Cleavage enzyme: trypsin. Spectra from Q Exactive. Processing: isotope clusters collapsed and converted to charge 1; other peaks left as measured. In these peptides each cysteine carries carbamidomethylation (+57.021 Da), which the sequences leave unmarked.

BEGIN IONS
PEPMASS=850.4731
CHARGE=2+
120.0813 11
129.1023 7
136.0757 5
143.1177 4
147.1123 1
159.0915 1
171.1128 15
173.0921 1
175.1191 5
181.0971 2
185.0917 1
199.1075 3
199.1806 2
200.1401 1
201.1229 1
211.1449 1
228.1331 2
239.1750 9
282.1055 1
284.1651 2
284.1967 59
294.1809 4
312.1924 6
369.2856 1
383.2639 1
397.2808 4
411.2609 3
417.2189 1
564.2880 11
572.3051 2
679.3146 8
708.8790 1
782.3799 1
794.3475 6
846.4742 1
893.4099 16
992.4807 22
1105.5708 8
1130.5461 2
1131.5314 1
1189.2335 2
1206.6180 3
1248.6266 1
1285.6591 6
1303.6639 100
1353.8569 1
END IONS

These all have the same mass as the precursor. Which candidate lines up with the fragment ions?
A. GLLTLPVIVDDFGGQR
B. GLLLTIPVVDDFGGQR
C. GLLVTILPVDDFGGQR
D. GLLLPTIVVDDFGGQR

Pick D, GLLLPTIVVDDFGGQR. b and y ion matches: 10 for A, 12 for B, 10 for C and 14 for D.

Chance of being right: 0.99
Annotated peaks: 120.0813 imm. F, 143.1177 a2, 171.1128 b2, 175.1191 y1, 181.0971 internal-PT-H2O, 199.1075 internal-PT, 211.1449 internal-LP, 284.1967 b3, 294.1809 internal-LPT-H2O, 312.1924 internal-LPT, 369.2856 a4, 397.2808 b4, 411.2609 internal-PTIV, 417.2189 y4, 564.2880 y5, 679.3146 y6, 708.8790 y13++, 794.3475 y7, 893.4099 y8, 992.4807 y9, 1105.5708 y10, 1206.6180 y11, 1285.6591 y12-H2O, 1303.6639 y12